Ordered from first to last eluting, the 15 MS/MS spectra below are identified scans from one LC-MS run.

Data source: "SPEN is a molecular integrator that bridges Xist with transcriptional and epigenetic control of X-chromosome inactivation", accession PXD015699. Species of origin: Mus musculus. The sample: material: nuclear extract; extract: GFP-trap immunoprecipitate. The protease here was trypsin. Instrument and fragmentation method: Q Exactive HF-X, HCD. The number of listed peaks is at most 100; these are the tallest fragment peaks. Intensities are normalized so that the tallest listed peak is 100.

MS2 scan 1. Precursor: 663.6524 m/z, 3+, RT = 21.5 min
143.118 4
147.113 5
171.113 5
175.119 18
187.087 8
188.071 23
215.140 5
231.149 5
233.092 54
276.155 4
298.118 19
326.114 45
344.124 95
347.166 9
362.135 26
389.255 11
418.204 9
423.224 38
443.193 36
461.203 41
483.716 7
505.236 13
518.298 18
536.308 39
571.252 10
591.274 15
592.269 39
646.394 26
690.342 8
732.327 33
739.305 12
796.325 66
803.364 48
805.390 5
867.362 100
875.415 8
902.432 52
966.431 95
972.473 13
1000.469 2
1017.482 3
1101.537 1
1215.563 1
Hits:
  ELKHHENEPANVDEATR (high)
Modified residues: none
Calculated monoisotopic mass: 1987.9348 Da
Backbone bonds with an ion: 7 of 16
From protein: Ribosomal biogenesis factor (Rbis, Q0VG62)
Fragment matches: y1 = 175.12 | a2 = 215.14 | y5 = 591.27 | y6 = 690.34 | y13-H2O^2+ = 732.33 | y8 = 875.42 | y9 = 972.47 | b8 = 1017.48 | y10 = 1101.54 | y11 = 1215.56

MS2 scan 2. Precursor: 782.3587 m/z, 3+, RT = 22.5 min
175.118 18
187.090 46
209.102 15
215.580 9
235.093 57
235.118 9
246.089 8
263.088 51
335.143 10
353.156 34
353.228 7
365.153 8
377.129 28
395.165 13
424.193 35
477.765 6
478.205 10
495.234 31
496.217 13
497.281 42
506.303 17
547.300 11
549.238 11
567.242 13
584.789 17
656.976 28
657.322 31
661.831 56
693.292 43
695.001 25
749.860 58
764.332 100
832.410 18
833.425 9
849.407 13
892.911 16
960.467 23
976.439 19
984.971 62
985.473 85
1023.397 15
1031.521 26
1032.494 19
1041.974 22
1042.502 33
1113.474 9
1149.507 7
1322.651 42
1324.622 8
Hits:
  MMNPSSHTHPGHAQQTASVNGR (high)
Modified residues: none
Calculated monoisotopic mass: 2344.0549 Da
Backbone bonds with an ion: 10 of 21
From protein: Forkhead box protein O1 (Foxo1, Q9R1E0)
Fragment matches: y1 = 175.12 | a2 = 235.09 | b2 = 263.09 | b3 = 377.13 | y11^2+ = 584.79 | y19^3+ = 656.98 | y13^2+ = 661.83 | b13^2+ = 693.29 | y8 = 832.41 | y16^2+ = 849.41 | y17^2+ = 892.91 | y9 = 960.47 | y19-NH3^2+ = 976.44 | y19^2+ = 984.97 | y19^2+ isotope = 985.47 | b9 = 1023.40 | y10 = 1031.52 | y20^2+ = 1041.97 | y13 = 1322.65

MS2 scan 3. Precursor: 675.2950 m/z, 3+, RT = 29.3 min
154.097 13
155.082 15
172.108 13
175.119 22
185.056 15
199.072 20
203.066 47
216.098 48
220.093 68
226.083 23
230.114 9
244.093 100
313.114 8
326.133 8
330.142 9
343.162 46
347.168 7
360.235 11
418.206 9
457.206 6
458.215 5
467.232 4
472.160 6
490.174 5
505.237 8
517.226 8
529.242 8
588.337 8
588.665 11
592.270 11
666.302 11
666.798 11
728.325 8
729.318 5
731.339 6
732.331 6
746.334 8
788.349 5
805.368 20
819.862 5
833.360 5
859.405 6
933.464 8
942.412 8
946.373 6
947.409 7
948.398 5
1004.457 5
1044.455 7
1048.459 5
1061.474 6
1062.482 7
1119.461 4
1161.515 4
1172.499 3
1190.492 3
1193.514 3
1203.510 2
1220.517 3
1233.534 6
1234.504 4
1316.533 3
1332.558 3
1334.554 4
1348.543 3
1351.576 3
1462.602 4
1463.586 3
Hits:
  NEVNGTSEDIKSEGDTQSN (high)
Modified residues: none
Calculated monoisotopic mass: 2022.8614 Da
Backbone bonds with an ion: 7 of 18
From protein: Luc7-like protein 3 (Luc7l3, Q5SUF2)
Fragment matches: y2-NH3 = 203.07 | a2 = 216.10 | y2 = 220.09 | b2-H2O = 226.08 | int. TQ = 230.11 | b2 = 244.09 | b3-NH3 = 326.13 | y3-H2O = 330.14 | b3 = 343.16 | b4 = 457.21 | b15^2+ = 788.35 | b9 = 946.37 | y9-H2O = 947.41 | y9-NH3 = 948.40 | y10-NH3 = 1061.47 | y10-NH3 isotope = 1062.48 | y11 = 1193.51

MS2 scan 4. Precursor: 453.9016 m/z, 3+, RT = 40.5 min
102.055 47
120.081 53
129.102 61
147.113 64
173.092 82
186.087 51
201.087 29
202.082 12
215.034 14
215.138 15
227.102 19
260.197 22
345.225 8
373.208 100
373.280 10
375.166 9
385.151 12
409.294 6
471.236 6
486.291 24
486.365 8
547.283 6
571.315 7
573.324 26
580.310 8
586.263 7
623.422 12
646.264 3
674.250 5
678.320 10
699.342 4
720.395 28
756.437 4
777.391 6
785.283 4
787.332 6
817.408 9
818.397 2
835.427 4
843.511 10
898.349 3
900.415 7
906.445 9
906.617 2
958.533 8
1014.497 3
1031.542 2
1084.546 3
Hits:
  AESNDGYHIILK (very high)
Modified residues: none
Calculated monoisotopic mass: 1358.6830 Da
Backbone bonds with an ion: 8 of 11
From protein: Transcription factor CP2-like protein 1 (Tfcp2l1, Q3UNW5)
Fragment matches: E immonium = 102.06 | y1-H2O = 129.10 | y1 = 147.11 | a2 = 173.09 | b2 = 201.09 | y2 = 260.20 | y3 = 373.28 | int. GYHI = 471.24 | y4 = 486.37 | y10^2+ = 580.31 | y5 = 623.42 | y7 = 843.51 | y8 = 958.53
Looks chimeric with: ANFSLPEK [z=2] - b2 = 186.09 | y3 = 373.21 | y4 = 486.29 | y5 = 573.32 | y6 = 720.40

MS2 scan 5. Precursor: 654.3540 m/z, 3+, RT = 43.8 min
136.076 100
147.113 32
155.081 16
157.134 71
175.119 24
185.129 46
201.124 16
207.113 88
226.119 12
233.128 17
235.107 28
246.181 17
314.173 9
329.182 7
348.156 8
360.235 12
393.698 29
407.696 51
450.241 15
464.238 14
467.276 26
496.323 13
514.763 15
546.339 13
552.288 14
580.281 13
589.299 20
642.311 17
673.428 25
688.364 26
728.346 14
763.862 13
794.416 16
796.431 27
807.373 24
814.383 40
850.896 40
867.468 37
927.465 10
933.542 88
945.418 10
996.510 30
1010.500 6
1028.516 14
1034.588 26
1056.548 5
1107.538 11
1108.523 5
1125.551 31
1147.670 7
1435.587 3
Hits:
  AYNKEAHLTPYSLQVVK (very high)
Modified residues: none
Calculated monoisotopic mass: 1960.0418 Da
Backbone bonds with an ion: 7 of 16
From protein: Replication factor C subunit 1 (Rfc1, P35601)
Fragment matches: Y immonium = 136.08 | y1 = 147.11 | int. SL = 201.12 | a2 = 207.11 | b2 = 235.11 | y2 = 246.18 | int. KEA = 329.18 | int. PYS = 348.16 | b7^2+ = 407.70 | b8^2+ = 464.24 | y8^2+ = 467.28 | b9^2+ = 514.76 | int. PYSLQ = 589.30 | y6 = 673.43 | int. PYSLQV = 688.36 | b7 = 814.38 | b8 = 927.47 | y8 = 933.54 | b9-H2O = 1010.50 | b9 = 1028.52 | y9 = 1034.59 | y10 = 1147.67

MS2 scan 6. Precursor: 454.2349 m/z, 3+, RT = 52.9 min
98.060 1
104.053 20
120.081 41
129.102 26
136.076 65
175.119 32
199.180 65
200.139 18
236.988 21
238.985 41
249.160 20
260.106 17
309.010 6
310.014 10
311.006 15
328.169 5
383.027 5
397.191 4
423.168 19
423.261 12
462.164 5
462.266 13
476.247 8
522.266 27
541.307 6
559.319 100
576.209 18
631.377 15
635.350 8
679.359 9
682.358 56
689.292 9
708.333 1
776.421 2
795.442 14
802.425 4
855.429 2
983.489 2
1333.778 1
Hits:
  MSDQNIIPSVTR (very high)
Modified residues: none
Calculated monoisotopic mass: 1359.6816 Da
Backbone bonds with an ion: 6 of 11
From protein: GRB10-interacting GYF protein 2 (Gigyf2, Q6Y7W8)
Fragment matches: M immonium = 104.05 | y1 = 175.12 | b4 = 462.16 | y4 = 462.27 | y5-H2O = 541.31 | y5 = 559.32 | b5 = 576.21 | b6 = 689.29

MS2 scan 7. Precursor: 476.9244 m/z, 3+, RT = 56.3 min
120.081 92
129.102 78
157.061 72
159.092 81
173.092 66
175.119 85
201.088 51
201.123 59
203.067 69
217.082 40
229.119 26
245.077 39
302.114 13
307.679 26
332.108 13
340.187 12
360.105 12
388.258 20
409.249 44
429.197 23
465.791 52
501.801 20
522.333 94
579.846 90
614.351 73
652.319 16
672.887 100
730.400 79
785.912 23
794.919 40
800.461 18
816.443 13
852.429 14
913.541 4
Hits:
  AELDIATTPELQK (high)
Modified residues: none
Calculated monoisotopic mass: 1427.7508 Da
Backbone bonds with an ion: 5 of 12
From protein: Lysine-specific demethylase 3A (Kdm3a, Q6PCM1)
Fragment matches: y1-H2O = 129.10 | a2 = 173.09 | b2 = 201.09 | y5^2+ = 307.68 | y3 = 388.26 | b4 = 429.20 | y5 = 614.35 | y7 = 816.44

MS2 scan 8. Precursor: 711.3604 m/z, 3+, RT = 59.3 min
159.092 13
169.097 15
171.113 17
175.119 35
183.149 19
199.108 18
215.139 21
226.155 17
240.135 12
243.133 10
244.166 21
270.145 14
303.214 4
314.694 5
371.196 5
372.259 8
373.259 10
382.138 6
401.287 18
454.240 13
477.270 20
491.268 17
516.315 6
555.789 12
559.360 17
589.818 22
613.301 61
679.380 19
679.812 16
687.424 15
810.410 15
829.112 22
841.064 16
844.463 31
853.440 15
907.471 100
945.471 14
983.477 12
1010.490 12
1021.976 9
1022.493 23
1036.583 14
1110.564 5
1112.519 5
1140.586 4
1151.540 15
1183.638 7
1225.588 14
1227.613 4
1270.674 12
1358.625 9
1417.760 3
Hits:
  LEQFRVAHEDPMYDIIR (very high)
Modified residues: none
Calculated monoisotopic mass: 2131.0521 Da
Backbone bonds with an ion: 11 of 16
From protein: Retinitis pigmentosa 9 protein homolog (rp9, P97762)
Fragment matches: int. VA = 171.11 | y1 = 175.12 | a2 = 215.14 | b2 = 243.13 | b3 = 371.20 | int. HED = 382.14 | y3 = 401.29 | y7^2+ = 454.24 | b8^2+ = 491.27 | y4 = 516.32 | b9^2+ = 555.79 | b10^2+ = 613.30 | y5 = 679.38 | y6 = 810.41 | b7 = 844.46 | y7 = 907.47 | y15^2+ = 945.47 | y8 = 1022.49 | b9 = 1110.56 | y9 = 1151.54 | b10 = 1225.59

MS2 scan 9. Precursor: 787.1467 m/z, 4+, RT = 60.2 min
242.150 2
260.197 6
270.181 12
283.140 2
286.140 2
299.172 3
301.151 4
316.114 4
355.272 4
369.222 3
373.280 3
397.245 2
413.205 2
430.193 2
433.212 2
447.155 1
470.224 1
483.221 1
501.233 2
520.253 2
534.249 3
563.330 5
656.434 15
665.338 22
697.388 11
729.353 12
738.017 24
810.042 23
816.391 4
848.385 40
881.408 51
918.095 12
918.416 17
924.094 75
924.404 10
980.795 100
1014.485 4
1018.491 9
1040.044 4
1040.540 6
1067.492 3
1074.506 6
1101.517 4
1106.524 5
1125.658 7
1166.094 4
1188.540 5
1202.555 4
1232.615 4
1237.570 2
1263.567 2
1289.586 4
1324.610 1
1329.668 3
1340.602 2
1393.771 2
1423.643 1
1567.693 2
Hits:
  GKDEAMAIGGHWSPSLDGPNPEKDPSVLIK (high)
Modified residues: none
Calculated monoisotopic mass: 3144.5550 Da
Backbone bonds with an ion: 11 of 29
From protein: Cell division cycle and apoptosis regulator protein 1 (Ccar1, Q8CH18)
Fragment matches: y2 = 260.20 | b3-H2O = 283.14 | b3 = 301.15 | y3-H2O = 355.27 | y3 = 373.28 | b4 = 430.19 | b5-H2O = 483.22 | b5 = 501.23 | b11^2+ = 534.25 | y10^2+ = 563.33 | y6 = 656.43 | y13^2+ = 697.39 | b8 = 816.39 | y19^2+ = 1040.04 | y19^2+ isotope = 1040.54 | b11 = 1067.49 | y10 = 1125.66 | b13 = 1340.60 | y13 = 1393.77

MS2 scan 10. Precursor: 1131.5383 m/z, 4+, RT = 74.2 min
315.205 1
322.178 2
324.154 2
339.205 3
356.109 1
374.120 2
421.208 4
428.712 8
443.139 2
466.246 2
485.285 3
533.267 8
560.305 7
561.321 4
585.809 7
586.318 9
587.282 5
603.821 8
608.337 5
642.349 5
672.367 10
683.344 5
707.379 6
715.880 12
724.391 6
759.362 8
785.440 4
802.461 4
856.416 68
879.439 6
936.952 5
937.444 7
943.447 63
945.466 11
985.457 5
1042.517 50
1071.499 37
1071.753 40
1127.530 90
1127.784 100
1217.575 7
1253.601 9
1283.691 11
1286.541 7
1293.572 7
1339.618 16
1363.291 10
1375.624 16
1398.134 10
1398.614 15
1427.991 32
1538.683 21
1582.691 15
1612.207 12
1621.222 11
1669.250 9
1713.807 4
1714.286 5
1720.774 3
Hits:
  QLPVAHRPSVFQSPDDDEEEDYEQWLEIKVSPPEGAETR (high)
Modified residues: none
Calculated monoisotopic mass: 4522.1201 Da
Backbone bonds with an ion: 12 of 38
From protein: SURP and G-patch domain-containing protein 1 (Sugp1, Q8CH02)
Fragment matches: int. KVS = 315.21 | b3-NH3 = 322.18 | int. PPE = 324.15 | b3 = 339.21 | int. DEE-H2O = 356.11 | int. DEE = 374.12 | y8^2+ = 428.71 | int. PDDD = 443.14 | y5 = 533.27 | int. PVAHR = 561.32 | y11^2+ = 585.81 | b11-NH3^2+ = 608.34 | y12^2+ = 642.35 | b12-NH3^2+ = 672.37 | b13-NH3^2+ = 715.88 | b13^2+ = 724.39 | y7 = 759.36 | b7-NH3 = 785.44 | b7 = 802.46 | y8 = 856.42 | b16-NH3^2+ = 879.44 | b17-NH3^2+ = 936.95 | y9 = 943.45 | b17^2+ = 945.47 | y10 = 1042.52 | y12 = 1283.69 | y37^3+ = 1427.99 | y26^2+ = 1538.68 | b27-NH3^2+ = 1612.21

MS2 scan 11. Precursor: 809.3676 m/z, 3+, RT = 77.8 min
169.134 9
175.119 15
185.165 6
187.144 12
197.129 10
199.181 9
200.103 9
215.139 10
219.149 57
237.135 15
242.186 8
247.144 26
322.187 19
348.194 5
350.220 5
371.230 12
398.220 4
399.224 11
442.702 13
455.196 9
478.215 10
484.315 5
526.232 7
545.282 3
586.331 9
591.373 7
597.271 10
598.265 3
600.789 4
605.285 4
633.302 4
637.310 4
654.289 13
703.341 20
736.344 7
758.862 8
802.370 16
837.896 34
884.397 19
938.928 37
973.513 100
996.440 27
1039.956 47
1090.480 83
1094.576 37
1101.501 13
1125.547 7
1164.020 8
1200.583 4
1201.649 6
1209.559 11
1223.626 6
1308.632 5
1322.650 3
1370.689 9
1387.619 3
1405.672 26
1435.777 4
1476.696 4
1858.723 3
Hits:
  VFTSDSDASGWAYRFPMGEFR (very high)
Modified residues: none
Calculated monoisotopic mass: 2425.0797 Da
Backbone bonds with an ion: 12 of 20
From protein: Zinc finger CCCH type containing 7B (Zc3h7b, F8VPP8)
Fragment matches: y1 = 175.12 | a2 = 219.15 | b2 = 247.14 | y2 = 322.19 | b3 = 348.19 | y10^2+ = 637.31 | y6 = 736.34 | y12^2+ = 758.86 | y13^2+ = 802.37 | y14^2+ = 837.90 | y16^2+ = 938.93 | y17^2+ = 996.44 | y18^2+ = 1039.96 | y19^2+ = 1090.48 | y20^2+ = 1164.02

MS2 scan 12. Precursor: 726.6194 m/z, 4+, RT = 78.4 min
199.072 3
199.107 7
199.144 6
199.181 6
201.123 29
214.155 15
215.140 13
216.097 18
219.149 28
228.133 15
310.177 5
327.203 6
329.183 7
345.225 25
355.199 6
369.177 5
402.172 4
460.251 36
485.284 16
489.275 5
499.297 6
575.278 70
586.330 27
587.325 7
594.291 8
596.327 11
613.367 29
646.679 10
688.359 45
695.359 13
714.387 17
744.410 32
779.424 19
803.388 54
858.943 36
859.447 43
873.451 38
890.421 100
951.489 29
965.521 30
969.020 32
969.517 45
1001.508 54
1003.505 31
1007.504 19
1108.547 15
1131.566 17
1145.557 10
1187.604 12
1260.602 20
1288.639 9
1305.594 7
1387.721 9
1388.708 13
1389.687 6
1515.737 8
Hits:
  KGISLNMEQWSQLKEQISDIDDAVR (very high)
Modified residues: none
Calculated monoisotopic mass: 2902.4495 Da
Backbone bonds with an ion: 15 of 24
From protein: Activated RNA polymerase II transcriptional coactivator p15 (Sub1, P11031)
Fragment matches: int. IS = 201.12 | int. SQ = 216.10 | int. LN = 228.13 | int. SQL = 329.18 | y3 = 345.23 | y4 = 460.25 | y5 = 575.28 | b10^2+ = 594.29 | b6 = 613.37 | y6 = 688.36 | b7 = 744.41 | y7 = 803.39 | y15^2+ = 858.94 | y15^2+ isotope = 859.45 | b8 = 873.45 | y8 = 890.42 | b9 = 1001.51 | y9 = 1003.51 | y17-NH3^2+ = 1007.50 | b19^2+ = 1108.55 | y10 = 1131.57 | b10 = 1187.60 | y11 = 1260.60 | y12 = 1388.71

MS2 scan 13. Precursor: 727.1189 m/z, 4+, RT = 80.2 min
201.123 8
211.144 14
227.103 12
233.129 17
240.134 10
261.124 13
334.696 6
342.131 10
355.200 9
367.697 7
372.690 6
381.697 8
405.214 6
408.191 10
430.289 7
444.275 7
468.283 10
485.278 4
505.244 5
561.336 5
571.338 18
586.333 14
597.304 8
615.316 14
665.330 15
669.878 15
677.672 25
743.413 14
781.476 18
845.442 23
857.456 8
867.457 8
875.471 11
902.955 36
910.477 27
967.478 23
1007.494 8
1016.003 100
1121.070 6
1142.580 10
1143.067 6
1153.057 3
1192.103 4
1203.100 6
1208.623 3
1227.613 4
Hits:
  EKPYFPIPEDCTFIQNVPLEDRVR (high)
Modified residues: none
Calculated monoisotopic mass: 2904.4480 Da
Backbone bonds with an ion: 10 of 23
From protein: Heterogeneous nuclear ribonucleoprotein U (Hnrnpu, Q8VEK3)
Fragment matches: int. PI = 211.14 | int. PE = 227.10 | int. PY-CO = 233.13 | b2-H2O = 240.13 | int. PY = 261.12 | int. PED = 342.13 | b3 = 355.20 | b6-H2O^2+ = 372.69 | b6^2+ = 381.70 | int. PYF = 408.19 | y3 = 430.29 | int. PYFP = 505.24 | b5 = 665.33 | y11^2+ = 669.88 | y17^3+ = 677.67 | y12^2+ = 743.41 | y14^2+ = 845.44 | b7-H2O = 857.46 | b7 = 875.47 | y15^2+ = 902.96 | y16^2+ = 967.48 | y17-NH3^2+ = 1007.49 | y17^2+ = 1016.00 | y19^2+ = 1121.07

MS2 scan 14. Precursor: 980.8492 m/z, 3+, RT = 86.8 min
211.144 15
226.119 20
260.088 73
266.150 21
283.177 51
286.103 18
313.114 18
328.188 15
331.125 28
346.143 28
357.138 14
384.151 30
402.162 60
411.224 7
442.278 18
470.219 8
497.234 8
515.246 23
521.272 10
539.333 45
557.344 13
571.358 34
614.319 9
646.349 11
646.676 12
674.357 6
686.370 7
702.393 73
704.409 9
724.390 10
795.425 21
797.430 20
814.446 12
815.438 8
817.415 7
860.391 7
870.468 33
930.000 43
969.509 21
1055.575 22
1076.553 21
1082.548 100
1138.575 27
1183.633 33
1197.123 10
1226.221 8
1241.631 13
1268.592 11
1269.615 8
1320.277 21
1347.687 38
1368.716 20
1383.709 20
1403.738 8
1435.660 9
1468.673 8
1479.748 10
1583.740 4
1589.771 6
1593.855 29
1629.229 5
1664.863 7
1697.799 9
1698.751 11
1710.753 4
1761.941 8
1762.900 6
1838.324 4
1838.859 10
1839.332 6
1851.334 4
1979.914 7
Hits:
  TVTRVPSEPDPPAPLAEGAFLAETSFLK (high)
Modified residues: none
Calculated monoisotopic mass: 2939.5280 Da
Backbone bonds with an ion: 10 of 27
From protein: Zinc finger protein 687 (Znf687, Q9D2D7)
Fragment matches: int. PPA = 266.15 | int. PLAE = 411.22 | b5-H2O = 539.33 | b5 = 557.34 | y6 = 724.39 | y7 = 795.43 | y15^2+ = 797.43 | b8 = 870.47 | y18^2+ = 930.00 | y9 = 1055.58 | b10 = 1082.55 | y11 = 1183.63 | b13 = 1347.69 | y13 = 1383.71 | y15 = 1593.86 | y17 = 1761.94

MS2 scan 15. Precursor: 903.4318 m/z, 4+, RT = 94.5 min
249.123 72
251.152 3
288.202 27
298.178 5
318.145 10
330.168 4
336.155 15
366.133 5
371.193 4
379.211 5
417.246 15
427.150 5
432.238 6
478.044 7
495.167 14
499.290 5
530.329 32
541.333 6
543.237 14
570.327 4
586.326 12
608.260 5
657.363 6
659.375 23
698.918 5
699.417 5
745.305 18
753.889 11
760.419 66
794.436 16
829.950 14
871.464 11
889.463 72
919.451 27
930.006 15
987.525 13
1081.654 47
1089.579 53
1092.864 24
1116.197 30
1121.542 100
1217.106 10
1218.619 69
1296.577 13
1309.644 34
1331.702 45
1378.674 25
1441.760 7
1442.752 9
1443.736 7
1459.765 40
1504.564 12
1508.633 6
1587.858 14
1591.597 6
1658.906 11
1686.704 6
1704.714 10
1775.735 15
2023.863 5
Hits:
  TFSYDEIHGQDSGAEDSIAKQIESLETELELR (very high)
Modified residues: none
Calculated monoisotopic mass: 3609.6958 Da
Backbone bonds with an ion: 19 of 31
From protein: Chromosome-associated kinesin KIF4 (Kif4, P33174)
Fragment matches: b2 = 249.12 | int. IH = 251.15 | y2 = 288.20 | b3-H2O = 318.15 | int. IES = 330.17 | b3 = 336.16 | int. QIE = 371.19 | y3 = 417.25 | int. KQIE = 499.29 | y4 = 530.33 | y5 = 659.38 | y6 = 760.42 | y13^2+ = 794.44 | y14^2+ = 829.95 | y7 = 889.46 | y16^2+ = 930.01 | y17^2+ = 987.53 | y9 = 1089.58 | y30^3+ = 1121.54 | y22^2+ = 1217.11 | y10 = 1218.62 | b24-NH3^2+ = 1296.58 | y24^2+ = 1309.64 | y11 = 1331.70 | y12-H2O = 1441.76 | y12-NH3 = 1442.75 | y12 = 1459.77 | b14 = 1508.63 | y13 = 1587.86 | y14 = 1658.91 | b19 = 2023.86